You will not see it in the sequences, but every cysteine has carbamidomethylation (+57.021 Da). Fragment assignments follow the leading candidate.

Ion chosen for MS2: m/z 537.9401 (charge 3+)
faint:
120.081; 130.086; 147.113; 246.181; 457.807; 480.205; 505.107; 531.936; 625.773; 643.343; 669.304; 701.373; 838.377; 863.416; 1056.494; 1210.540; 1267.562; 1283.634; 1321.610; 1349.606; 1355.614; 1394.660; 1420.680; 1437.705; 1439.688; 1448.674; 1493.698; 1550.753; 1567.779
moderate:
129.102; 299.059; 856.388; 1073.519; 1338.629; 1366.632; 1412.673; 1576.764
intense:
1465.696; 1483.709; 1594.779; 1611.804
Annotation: 147.11 = y1 +K; 246.18 = y2 +V; 856.39 = y8; 1283.63 = y12; 1412.67 = y13 +E; 1483.71 = y14 +A; 643.34 = b6; 1210.54 = b11; 1267.56 = b12 +G; 1366.63 = b13 +V; 1465.70 = b14 +V; 129.10 = y1-H2O; 130.09 = y1-NH3; 838.38 = y8-H2O; 1394.66 = y13-H2O; 625.77 = b12-NH3^2; 1349.61 = b13-NH3; 1448.67 = b14-NH3; 1338.63 = a13; 1437.71 = a14; 531.94 = prec-H2O^3; 1611.80 = prec; 120.08 = immonium F
Potential peptides:
1. KAEVNTIPGFDGVVK with a calcium ion in place of two protons (+37.947 Da); the site is not settled (confidence 0.90)
Protein match: Propionyl-CoA carboxylase alpha chain, mitochondrial (PCCA, P05165)
Position in protein: 186-200
Organism: Homo sapiens
Precursor neutral mass: 1610.798 Da

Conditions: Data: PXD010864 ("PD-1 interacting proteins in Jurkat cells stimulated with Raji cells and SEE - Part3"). Species sampled: Homo sapiens. Experimental condition: strain: Jurkat T cells with Raji B cells; material: cell lysate; extract: Strep-Tactin affinity purification of PD-1 complexes. Digestion was done with trypsin. These spectra were measured on Orbitrap Fusion Lumos. Note that fragments of known charge are reported as if singly charged.